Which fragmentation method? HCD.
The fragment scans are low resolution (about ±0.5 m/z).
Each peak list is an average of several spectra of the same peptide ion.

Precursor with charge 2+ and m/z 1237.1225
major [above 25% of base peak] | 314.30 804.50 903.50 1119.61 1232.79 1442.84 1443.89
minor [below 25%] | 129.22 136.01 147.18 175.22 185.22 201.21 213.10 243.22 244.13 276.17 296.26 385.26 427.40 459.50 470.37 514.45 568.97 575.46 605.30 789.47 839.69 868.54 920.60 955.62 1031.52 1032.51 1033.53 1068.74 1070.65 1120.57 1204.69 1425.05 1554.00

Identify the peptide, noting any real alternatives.
1. IEALAEEM[+15.9949]QPLLSEVNDSDLLK, 99%

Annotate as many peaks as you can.
y1-H2O (129.22), y1 (147.18), b2 (243.22), b3-H2O (296.26), b3 (314.30), b4 (427.40), a5 or y4-H2O (470.37), y5 (575.46), y7 (804.50), b8 or y8 (903.50), b9 (1031.52), y10 (1119.61), y10 M+1 (1120.57), y11 (1232.79), y13 (1442.84), y13 M+1 (1443.89)

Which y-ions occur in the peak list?
y1, y5, y7, y10, y11 and y13.

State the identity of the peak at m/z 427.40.
Identity of m/z 427.40: b4 - the first 4 residues (IEAL), charge 1+.

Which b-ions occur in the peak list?
b2, b3, b4 and b9.